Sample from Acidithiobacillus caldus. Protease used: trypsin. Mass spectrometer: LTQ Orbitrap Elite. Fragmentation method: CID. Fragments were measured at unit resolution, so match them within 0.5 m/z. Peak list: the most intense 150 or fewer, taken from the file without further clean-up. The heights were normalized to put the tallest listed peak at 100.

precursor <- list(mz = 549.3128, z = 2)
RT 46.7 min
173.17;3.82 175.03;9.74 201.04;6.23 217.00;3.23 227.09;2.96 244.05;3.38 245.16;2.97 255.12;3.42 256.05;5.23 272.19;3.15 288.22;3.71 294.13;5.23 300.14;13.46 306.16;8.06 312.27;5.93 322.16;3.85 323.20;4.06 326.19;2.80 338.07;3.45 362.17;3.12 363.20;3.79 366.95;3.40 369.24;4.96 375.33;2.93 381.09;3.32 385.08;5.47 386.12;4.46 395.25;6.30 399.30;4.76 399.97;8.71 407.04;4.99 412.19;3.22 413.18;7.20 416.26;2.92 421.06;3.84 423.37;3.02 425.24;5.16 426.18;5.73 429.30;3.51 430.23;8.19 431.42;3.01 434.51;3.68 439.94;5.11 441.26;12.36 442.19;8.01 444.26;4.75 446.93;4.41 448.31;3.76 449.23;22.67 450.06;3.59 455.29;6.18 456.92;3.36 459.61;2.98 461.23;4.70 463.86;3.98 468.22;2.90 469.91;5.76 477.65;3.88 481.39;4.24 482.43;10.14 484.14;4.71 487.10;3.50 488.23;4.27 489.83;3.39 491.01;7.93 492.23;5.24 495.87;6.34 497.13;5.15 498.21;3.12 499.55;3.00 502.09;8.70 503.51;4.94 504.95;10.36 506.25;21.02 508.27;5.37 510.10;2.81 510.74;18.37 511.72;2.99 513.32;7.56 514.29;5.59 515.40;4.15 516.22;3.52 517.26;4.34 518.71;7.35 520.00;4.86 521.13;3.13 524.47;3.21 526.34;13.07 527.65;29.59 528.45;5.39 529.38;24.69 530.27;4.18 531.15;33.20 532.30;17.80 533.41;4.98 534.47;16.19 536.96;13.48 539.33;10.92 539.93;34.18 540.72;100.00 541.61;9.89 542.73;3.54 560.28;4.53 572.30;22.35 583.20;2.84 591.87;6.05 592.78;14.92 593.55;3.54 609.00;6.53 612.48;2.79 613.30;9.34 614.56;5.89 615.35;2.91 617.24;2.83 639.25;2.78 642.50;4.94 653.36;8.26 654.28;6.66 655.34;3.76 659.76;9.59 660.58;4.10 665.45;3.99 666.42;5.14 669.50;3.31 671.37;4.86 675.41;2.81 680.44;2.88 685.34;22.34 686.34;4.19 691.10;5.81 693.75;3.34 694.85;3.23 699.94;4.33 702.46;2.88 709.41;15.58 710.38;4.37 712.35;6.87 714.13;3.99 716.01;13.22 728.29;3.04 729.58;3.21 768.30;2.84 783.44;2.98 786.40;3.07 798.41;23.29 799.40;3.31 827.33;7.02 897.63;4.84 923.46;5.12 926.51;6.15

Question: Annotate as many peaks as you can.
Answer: 175.03 (y1), 441.26 (y3), 572.30 (y4), 685.34 (y5), 798.41 (y6), 399.97 (y6^2), 449.23 (y7^2), 300.14 (b3), 526.34 (b5), 786.40 (b7), 923.46 (b8), 395.25 (b4-H2O), 272.19 (a3), 540.72 (prec-H2O^2), 686.34 (y5 iso1), 799.40 (y6 iso1)

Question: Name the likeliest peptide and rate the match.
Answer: {"SLVLLMEHR": "confident, 99%"}

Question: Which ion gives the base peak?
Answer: The identity of the m/z 540.72 peak is prec-H2O^2: the whole peptide after loss of water.